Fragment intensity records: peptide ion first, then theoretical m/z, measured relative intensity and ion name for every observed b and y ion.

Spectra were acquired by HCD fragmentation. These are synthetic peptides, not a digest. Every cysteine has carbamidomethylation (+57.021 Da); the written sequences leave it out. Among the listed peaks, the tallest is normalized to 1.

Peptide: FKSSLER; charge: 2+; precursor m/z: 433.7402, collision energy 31
• 719.405 <0.08> "y6"
• 692.361 <0.01> "b6"
• 591.310 <1.00> "y5"
• 504.278 <0.11> "y4"
• 417.246 <0.02> "y3"
• 363.203 <0.02> "b3"
• 360.206 <0.14> "y6^2+"
• 304.162 <0.01> "y2"
• 276.171 <0.07> "b2"
• 175.119 <0.09> "y1"

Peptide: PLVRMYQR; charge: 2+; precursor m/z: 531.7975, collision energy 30
• 888.476 <0.44> "b7"
• 760.417 <0.07> "b6"
• 597.281 <0.17> "y4"
• 483.271 <0.06> "y7^2+"
• 466.314 <0.10> "b4"
• 466.241 <0.12> "y3"
• 444.742 <0.07> "b7^2+"
• 426.729 <0.06> "y6^2+"
• 303.178 <0.04> "y2"
• 211.144 <0.34> "b2"
• 175.119 <1.00> "y1"

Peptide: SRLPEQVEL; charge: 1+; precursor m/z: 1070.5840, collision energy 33
• 939.489 <0.86> "b8"
• 827.451 <0.27> "y7"
• 810.447 <0.24> "b7"
• 714.367 <0.76> "y6"
• 711.378 <0.25> "b6"
• 583.320 <1.00> "b5"
• 488.271 <0.12> "y4"
• 357.224 <0.73> "b3"
• 244.140 <0.56> "b2"

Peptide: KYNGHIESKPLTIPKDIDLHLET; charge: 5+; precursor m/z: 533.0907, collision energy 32
• 1180.621 <0.10> "y10"
• 1057.542 <0.10> "b9"
• 1025.552 <0.09> "b18^2+"
• 955.473 <0.14> "y8"
• 929.448 <0.13> "b8"
• 842.416 <0.14> "b7"
• 840.446 <0.11> "y7"
• 802.948 <0.11> "y14^2+"
• 767.418 <0.06> "b20^3+"
• 741.409 <0.38> "b13^2+"
• 727.362 <0.28> "y6"
• 721.732 <0.23> "b19^3+"
• 713.373 <0.18> "b6"
• 697.880 <0.10> "y12^2+"
• 688.053 <0.06> "y18^3+"
• 684.867 <0.25> "b12^2+"
• 684.037 <0.35> "b18^3+"
• 647.356 <0.08> "y11^2+"
• 645.695 <0.10> "b17^3+"
• 634.343 <0.28> "b11^2+"
• 612.335 <0.25> "y5"
• 608.000 <0.17> "b16^3+"
• 600.289 <0.52> "b5"
• 590.814 <0.64> "y10^2+"
• 577.801 <0.09> "b10^2+"
• 542.288 <0.05> "y9^2+"
• 535.635 <0.12> "y14^3+"
• 529.275 <0.36> "b9^2+"
• 499.251 <0.16> "y4"
• 494.609 <0.10> "b13^3+"
• 465.227 <0.14> "b8^2+"
• 463.230 <0.08> "b4"
• 456.914 <0.12> "b12^3+"
• 423.231 <0.12> "b11^3+"
• 421.711 <0.16> "b7^2+"
• 385.537 <0.08> "b10^3+"
• 362.192 <0.07> "y3"
• 357.190 <0.09> "b6^2+"
• 300.648 <0.29> "b5^2+"
• 292.166 <0.04> "b2"
• 249.108 <0.12> "y2"
• 136.074 <0.48> "Y immonium"
• 120.066 <1.00> "y1"

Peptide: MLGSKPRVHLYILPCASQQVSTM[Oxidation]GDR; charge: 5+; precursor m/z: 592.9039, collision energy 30
• 1508.877 <0.03> "b13"
• 1395.793 <0.01> "b12"
• 1195.537 <0.03> "y11"
• 1124.500 <0.02> "y10"
• 1119.646 <0.01> "b10"
• 1037.468 <0.01> "y9"
• 1026.548 <0.01> "b18^2+"
• 962.518 <0.03> "b17^2+"
• 919.002 <0.07> "b16^2+"
• 909.409 <0.09> "y8"
• 883.484 <0.07> "b15^2+"
• 803.469 <0.01> "b14^2+"
• 783.356 <0.04> "y14^2+"
• 781.351 <0.20> "y7"
• 754.942 <0.81> "b13^2+"
• 726.814 <0.17> "y13^2+"
• 698.400 <1.00> "b12^2+"
• 684.701 <0.01> "b18^3+"
• 682.282 <0.75> "y6"
• 641.858 <0.67> "b11^2+"
• 595.250 <0.21> "y5"
• 589.325 <0.03> "b15^3+"
• 560.326 <0.20> "b10^2+"
• 517.280 <0.01> "b5"
• 503.784 <0.03> "b9^2+"
• 503.631 <0.03> "b13^3+"
• 494.203 <0.13> "y4"
• 465.936 <0.06> "b12^3+"
• 428.241 <0.06> "b11^3+"
• 391.179 <0.01> "y7^2+"
• 389.185 <0.01> "b4"
• 347.167 <0.12> "y3"
• 341.645 <0.04> "y6^2+"
• 302.153 <0.01> "b3"
• 298.129 <0.04> "y5^2+"
• 290.146 <0.01> "y2"
• 247.605 <0.01> "y4^2+"
• 245.132 <0.06> "b2"
• 175.119 <0.10> "y1"